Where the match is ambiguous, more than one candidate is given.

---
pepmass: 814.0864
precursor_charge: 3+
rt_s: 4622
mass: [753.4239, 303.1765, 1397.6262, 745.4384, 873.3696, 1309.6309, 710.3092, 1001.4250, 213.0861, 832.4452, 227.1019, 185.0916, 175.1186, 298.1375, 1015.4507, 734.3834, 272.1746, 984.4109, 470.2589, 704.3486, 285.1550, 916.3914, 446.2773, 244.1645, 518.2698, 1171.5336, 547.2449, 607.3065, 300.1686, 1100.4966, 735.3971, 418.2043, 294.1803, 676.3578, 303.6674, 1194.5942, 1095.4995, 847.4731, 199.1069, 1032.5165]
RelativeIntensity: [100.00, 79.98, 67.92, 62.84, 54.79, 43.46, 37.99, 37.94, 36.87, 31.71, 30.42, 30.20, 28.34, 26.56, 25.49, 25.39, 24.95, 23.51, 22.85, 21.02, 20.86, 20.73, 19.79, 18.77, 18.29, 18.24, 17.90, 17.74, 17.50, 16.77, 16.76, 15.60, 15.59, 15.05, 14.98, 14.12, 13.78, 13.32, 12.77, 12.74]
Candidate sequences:
  R(cit)AAC(cam)QEAQVFGNQLIPPNAQVK | 0.15
  RAAC(cam)QEAQ(deam)VFGNQLIPPNAQVK | 0.05
  RAAC(cam)Q(deam)EAQVFGNQLIPPNAQVK | 0.05
Neutral mass: 2439.237 Da
Fragment annotation under the best match: [(753.4239, "y7"), (300.1686, "b3"), (916.3914, "b8"), (1015.4507, "b9"), (272.1746, "a3")]

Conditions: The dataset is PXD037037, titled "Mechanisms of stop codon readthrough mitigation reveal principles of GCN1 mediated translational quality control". The study's record names Caenorhabditis elegans and Homo sapiens. Digestion: trypsin. Instrument: Q Exactive HF (fragmentation by HCD).